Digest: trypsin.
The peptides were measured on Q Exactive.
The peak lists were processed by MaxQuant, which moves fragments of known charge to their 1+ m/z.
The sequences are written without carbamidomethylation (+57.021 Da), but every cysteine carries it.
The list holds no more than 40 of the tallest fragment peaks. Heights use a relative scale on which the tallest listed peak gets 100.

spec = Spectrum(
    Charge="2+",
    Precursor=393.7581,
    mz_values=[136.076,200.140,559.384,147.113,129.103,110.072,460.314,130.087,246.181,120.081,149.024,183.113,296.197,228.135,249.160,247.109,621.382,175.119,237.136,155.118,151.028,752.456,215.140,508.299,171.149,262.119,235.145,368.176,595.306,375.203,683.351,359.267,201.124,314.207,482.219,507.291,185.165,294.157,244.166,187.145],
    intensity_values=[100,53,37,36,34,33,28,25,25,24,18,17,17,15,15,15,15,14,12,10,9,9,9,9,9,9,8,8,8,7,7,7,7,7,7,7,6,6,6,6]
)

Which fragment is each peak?
129.103 (y1-H2O+), 130.087 (y1-NH3+), 147.113 (y1+), 200.140 (a2+), 228.135 (b2+), 246.181 (y2+), 296.197 (internal LVT-H2O), 314.207 (internal LVT), 359.267 (y3+), 460.314 (y4+), 559.384 (y5+)

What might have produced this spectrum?
NLVTLVK, 0.99